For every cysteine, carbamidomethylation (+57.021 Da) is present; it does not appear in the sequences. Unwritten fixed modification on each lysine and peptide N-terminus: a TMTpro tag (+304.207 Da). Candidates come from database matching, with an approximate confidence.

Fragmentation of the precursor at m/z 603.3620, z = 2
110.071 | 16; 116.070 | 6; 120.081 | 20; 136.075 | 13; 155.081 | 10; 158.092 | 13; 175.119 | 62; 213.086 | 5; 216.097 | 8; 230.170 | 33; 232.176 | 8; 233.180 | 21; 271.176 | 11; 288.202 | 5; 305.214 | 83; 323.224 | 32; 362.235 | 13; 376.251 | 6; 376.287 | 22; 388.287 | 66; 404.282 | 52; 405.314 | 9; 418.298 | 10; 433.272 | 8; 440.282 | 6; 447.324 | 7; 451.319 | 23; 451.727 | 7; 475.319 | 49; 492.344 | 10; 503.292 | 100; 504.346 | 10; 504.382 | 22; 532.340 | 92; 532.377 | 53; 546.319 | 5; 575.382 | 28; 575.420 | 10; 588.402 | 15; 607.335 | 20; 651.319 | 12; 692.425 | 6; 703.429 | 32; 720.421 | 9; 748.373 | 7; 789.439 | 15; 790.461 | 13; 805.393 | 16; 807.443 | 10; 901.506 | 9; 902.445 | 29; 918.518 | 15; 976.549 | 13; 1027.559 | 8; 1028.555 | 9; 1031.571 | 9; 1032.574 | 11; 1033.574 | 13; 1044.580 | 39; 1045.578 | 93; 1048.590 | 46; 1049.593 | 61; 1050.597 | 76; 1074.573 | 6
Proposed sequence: GIIDSQIR, probability 0.99
PTMs: only the fixed ones
Formula: C46[13C]7H93N13[15N]2O16
Monoisotopic mass: 1204.7100 Da
Precursor mass error: -0.5 ppm
Matched intensity: 27%
Backbone bonds with an ion: 7 of 7
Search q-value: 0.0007
Protein: Nesprin-1 (SYNE1, Q8NF91)
Organism: Homo sapiens
Fragment annotation: 175.119 (y1); 288.202 (y2); 503.292 (y4); 362.235 (b1); 475.319 (b2); 588.402 (b3); 703.429 (b4); 790.461 (b5); 918.518 (b6); 158.092 (y1-NH3); 271.176 (y2-NH3); 447.324 (a2); 305.214 (whole tag)

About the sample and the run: Sample species: Homo sapiens. Digestion was done with trypsin. Precursors were fragmented using HCD; instrument: Orbitrap Exploris 480.